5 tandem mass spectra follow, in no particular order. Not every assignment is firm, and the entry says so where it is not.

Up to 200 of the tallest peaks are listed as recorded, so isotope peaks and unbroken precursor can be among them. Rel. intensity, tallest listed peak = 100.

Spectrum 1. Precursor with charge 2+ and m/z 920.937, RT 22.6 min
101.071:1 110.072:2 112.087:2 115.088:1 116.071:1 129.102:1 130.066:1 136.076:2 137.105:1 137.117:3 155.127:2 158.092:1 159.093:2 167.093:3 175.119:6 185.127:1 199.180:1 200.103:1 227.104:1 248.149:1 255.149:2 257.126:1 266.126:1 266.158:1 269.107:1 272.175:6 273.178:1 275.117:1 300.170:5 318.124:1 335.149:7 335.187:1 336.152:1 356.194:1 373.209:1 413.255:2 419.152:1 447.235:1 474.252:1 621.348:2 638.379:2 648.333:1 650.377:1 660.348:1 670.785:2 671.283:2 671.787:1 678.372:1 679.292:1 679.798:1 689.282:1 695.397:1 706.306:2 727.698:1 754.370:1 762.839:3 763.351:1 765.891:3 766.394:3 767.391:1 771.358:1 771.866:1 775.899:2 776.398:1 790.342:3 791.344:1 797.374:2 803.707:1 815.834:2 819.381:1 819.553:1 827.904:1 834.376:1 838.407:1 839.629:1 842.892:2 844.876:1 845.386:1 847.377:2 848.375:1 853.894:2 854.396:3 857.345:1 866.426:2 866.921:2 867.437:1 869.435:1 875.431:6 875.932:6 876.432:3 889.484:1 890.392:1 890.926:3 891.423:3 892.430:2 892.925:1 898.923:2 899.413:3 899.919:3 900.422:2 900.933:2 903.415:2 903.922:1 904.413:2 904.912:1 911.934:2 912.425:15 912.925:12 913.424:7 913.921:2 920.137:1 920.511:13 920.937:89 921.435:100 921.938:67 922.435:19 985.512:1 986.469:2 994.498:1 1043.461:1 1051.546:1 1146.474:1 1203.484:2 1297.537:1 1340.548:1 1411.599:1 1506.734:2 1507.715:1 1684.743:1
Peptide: WLLAHC[Carbamidomethyl]GRPQTE[Carbamidomethyl]C[Carbamidomethyl]R, 65%; anything else, 35%
Assigned peaks:
mz,ion
101.071,Q immonium
110.072,H immonium
112.087,R-NH3 immonium
158.092,y1-NH3
159.093,W immonium
175.119,y1
185.127,int LA
272.175,a2
273.178,a2 M+1
300.170,b2
318.124,y2-NH3
335.149,y2
336.152,y2 M+1
413.255,b3
621.348,b5
670.785,y10-NH3(2+)
671.283,y10-NH3(2+) M+1
671.787,y10-NH3(2+) M+2
679.292,y10(2+)
679.798,y10(2+) M+1
706.306,y11-NH3(2+)
762.839,y12-NH3(2+)
771.358,y12(2+)
771.866,y12(2+) M+1
819.381,y13-NH3(2+)
827.904,y13(2+)
838.407,b7
847.377,y6
848.375,y6 M+1
911.934,precursor-H2O(2+)
912.425,precursor-NH3(2+)
912.925,precursor-NH3(2+) M+1
913.424,precursor-NH3(2+) M+2
913.921,precursor-NH3(2+) M+3
920.937,precursor(2+)
921.435,precursor(2+) M+1
921.938,precursor(2+) M+2
922.435,precursor(2+) M+3
994.498,b8
1043.461,y8-NH3
1203.484,y9-NH3
1340.548,y10-NH3
1411.599,y11-NH3
1506.734,b12

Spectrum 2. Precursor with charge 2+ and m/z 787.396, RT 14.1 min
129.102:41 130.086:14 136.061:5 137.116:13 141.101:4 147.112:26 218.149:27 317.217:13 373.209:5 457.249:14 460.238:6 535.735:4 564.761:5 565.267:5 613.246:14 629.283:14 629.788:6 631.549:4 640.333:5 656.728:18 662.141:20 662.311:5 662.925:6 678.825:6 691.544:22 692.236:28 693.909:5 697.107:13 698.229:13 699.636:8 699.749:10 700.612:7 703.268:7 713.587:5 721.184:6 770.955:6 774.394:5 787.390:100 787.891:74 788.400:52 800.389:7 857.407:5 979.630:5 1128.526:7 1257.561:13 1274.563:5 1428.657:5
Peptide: RKGDEVDGVD[Carbamidomethyl]EVAK, 70%; anything else, 30%
Assigned peaks:
mz,ion
129.102,y1-H2O
130.086,y1-NH3
147.112,y1
218.149,y2
317.217,y3
457.249,b4
564.761,b10(2+)
565.267,b10(2+) M+1
629.283,b11(2+)
629.788,b11(2+) M+1
678.825,b12(2+)
774.394,y7
787.390,precursor(2+)
787.891,precursor(2+) M+1
800.389,b7
857.407,b8
1128.526,b10
1257.561,b11

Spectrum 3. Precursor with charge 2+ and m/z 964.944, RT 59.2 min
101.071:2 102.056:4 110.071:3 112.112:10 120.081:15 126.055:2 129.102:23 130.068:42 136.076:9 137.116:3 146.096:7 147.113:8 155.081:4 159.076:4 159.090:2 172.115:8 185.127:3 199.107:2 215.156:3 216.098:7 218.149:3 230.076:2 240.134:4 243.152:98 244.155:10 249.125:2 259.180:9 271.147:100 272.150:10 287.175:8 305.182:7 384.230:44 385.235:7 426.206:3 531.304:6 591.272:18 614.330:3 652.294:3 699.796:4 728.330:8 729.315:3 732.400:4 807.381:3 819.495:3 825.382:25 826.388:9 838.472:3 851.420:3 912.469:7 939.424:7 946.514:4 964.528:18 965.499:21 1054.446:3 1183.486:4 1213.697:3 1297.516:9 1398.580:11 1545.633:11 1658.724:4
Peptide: [Delta:H(2)C(2)]-IMLFTNEDNPHGNDSAK, 90%
Assigned peaks:
mz,ion
102.056,E immonium
110.071,H immonium
112.112,a1
120.081,F immonium
129.102,y1-H2O
147.113,y1
159.076,int SA
216.098,int TN
218.149,y2
230.076,int DN
243.152,a2
244.155,a2 M+1
249.125,int FT
271.147,b2
272.150,b2 M+1
287.175,y3-H2O
305.182,y3
384.230,b3
385.235,b3 M+1
531.304,b4
591.272,y6
614.330,b5-H2O
699.796,y13(2+)
728.330,y7
807.381,y8-H2O
825.382,y8
826.388,y8 M+1
939.424,y9
1054.446,y10
1183.486,y11
1398.580,y13
1545.633,y14
1658.724,y15

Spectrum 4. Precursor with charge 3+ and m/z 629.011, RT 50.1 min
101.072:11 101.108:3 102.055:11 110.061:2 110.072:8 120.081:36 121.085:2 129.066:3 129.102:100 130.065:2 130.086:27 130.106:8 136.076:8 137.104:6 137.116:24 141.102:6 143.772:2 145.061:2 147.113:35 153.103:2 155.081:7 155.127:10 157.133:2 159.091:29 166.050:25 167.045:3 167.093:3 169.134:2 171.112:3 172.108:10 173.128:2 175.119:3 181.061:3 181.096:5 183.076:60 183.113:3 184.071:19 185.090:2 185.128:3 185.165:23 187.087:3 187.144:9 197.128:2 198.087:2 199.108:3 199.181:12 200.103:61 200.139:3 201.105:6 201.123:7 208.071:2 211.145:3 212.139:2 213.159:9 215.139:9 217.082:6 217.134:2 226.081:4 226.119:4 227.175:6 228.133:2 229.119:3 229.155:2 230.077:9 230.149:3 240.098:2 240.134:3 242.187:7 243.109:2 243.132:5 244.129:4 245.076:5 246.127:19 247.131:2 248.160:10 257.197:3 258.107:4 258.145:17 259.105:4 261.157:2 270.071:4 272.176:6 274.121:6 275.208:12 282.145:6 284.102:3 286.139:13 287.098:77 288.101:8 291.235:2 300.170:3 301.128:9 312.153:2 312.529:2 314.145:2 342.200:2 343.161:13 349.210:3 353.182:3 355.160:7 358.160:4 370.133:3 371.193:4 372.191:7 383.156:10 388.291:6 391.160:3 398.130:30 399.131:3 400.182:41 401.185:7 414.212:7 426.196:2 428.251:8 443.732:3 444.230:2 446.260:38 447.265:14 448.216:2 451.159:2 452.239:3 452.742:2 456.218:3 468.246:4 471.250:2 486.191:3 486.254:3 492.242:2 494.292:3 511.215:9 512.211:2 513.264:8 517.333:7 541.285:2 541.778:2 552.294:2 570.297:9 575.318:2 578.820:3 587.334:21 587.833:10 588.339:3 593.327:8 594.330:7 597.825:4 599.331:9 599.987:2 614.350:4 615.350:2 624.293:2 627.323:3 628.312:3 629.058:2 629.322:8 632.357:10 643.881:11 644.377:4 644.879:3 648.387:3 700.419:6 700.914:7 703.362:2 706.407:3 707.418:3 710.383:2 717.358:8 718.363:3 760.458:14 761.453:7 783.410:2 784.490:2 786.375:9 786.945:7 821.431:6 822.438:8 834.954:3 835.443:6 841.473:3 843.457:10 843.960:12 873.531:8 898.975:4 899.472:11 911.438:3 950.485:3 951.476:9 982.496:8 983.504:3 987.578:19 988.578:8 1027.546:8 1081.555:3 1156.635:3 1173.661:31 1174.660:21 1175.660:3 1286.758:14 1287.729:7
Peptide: AQND[Carbamidomethyl]LIWNIKDELKK, 75%; anything else, 25%
Assigned peaks:
mz,ion
101.072,Q immonium
101.108,K immonium
102.055,E immonium
129.102,y1-H2O
130.086,y1-NH3
130.106,y1-H2O M+1
147.113,y1
159.091,W immonium
172.108,a2
183.076,b2-NH3
200.103,b2
201.105,b2 M+1
257.197,y2-H2O
275.208,y2
314.145,b3
358.160,int DEL
388.291,y3
400.182,int ND[Carbamidomethyl]L
401.185,int ND[Carbamidomethyl]L M+1
414.212,int IWN
486.191,b4
486.254,int IKDE
494.292,y8(2+)
513.264,int ND[Carbamidomethyl]LI
517.333,y4
578.820,y9-NH3(2+)
587.334,y9(2+)
587.833,y9(2+) M+1
588.339,y9(2+) M+2
614.350,y5-H2O
615.350,y5-H2O M+1
632.357,y5
643.881,y10(2+)
644.377,y10(2+) M+1
644.879,y10(2+) M+2
700.419,y11(2+)
760.458,y6
834.954,y13-NH3(2+)
843.457,y13(2+)
843.960,y13(2+) M+1
873.531,y7
898.975,y14-NH3(2+)
987.578,y8
988.578,y8 M+1
1156.635,y9-NH3
1173.661,y9
1174.660,y9 M+1
1175.660,y9 M+2
1286.758,y10

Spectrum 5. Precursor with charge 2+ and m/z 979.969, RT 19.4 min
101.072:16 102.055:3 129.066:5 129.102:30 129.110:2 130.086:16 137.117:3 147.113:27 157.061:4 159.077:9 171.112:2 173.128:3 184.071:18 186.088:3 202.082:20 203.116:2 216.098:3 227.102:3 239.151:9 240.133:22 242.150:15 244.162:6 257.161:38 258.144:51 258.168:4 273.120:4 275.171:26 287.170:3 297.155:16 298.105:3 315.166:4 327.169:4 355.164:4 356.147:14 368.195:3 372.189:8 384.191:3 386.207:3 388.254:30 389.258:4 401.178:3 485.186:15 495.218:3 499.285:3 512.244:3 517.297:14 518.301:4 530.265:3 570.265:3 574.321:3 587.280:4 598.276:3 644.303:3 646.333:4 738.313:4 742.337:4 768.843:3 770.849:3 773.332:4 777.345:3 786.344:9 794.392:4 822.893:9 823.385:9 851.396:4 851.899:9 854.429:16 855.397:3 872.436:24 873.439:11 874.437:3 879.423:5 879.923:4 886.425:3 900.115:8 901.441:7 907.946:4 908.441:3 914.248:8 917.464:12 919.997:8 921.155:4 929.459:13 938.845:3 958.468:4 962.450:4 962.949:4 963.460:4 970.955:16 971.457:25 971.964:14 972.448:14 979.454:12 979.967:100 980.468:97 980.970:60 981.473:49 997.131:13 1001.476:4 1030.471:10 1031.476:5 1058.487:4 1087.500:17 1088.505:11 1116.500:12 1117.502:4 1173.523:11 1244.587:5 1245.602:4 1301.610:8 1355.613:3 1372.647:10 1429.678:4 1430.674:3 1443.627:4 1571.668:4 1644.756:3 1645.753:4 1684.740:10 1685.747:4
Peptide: GSLGSQGAKD[Carbamidomethyl]EPEEELQK, 25%; GSLGSQGAKDE[Carbamidomethyl]PEEELQK, 25%; [Carbamidomethyl]-GSLGSQGAKDEPEEELQK, 15%; GSLGSQGAK[Carbamidomethyl]DEPEEELQK, 5%; anything else, 30%
Too few site-determining ions to place the modification firmly.
Assigned peaks, assuming the first:
mz,ion
101.072,Q immonium
102.055,E immonium
129.066,int GA
129.102,y1-H2O
130.086,y1-NH3
147.113,y1
171.112,int LG
186.088,int QG
216.098,int SQ
227.102,int EP
240.133,b3-H2O
242.150,int LQ
257.161,y2-H2O
258.144,b3
273.120,int GSQ
275.171,y2
287.170,a4
297.155,b4-H2O
315.166,b4
356.147,int EPE
372.189,int AKD[Carbamidomethyl]
384.191,b5-H2O
388.254,y3
389.258,y3 M+1
485.186,int EPEE
499.285,y4-H2O
512.244,b6-H2O
517.297,y4
518.301,y4 M+1
530.265,b6
587.280,b7
646.333,y5
770.849,y13-NH3(2+)
777.345,b15-H2O(2+)
786.344,b15(2+)
822.893,y14(2+)
851.396,y15(2+)
854.429,y7-H2O
855.397,y7-NH3
872.436,y7
873.439,y7 M+1
874.437,y7 M+2
907.946,y16(2+)
908.441,y16(2+) M+1
958.468,b10
970.955,precursor-H2O(2+)
971.457,precursor-NH3(2+)
971.964,precursor-NH3(2+) M+1
979.967,precursor(2+)
980.468,precursor(2+) M+1
980.970,precursor(2+) M+2
981.473,precursor(2+) M+3
1001.476,y8
1087.500,b11
1088.505,b11 M+1
1173.523,y9
1301.610,y10
1355.613,y11-NH3
1372.647,y11
1429.678,y12
1430.674,y12 M+1
1571.668,b15
1644.756,y14
1645.753,y14 M+1
1684.740,b16
1685.747,b16 M+1

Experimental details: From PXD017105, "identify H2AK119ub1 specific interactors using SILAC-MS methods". The biological source of the sample is Homo sapiens. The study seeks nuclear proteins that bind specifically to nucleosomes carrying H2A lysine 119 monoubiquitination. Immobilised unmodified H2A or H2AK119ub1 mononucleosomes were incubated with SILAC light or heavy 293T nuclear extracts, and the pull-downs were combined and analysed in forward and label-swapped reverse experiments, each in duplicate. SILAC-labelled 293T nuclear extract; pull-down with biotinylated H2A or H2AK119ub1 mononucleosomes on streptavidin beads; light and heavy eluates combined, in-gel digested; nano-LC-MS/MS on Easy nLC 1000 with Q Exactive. Sample conditions: strain: HEK293T; material: nuclear extract pull-down; extract: mononucleosome pull-down, in-gel digest; bait: H2AK119ub1 mononucleosome and unmodified H2A mononucleosome mixed. Proteins were cut into peptides with trypsin. MS/MS on Q Exactive, fragmentation by HCD.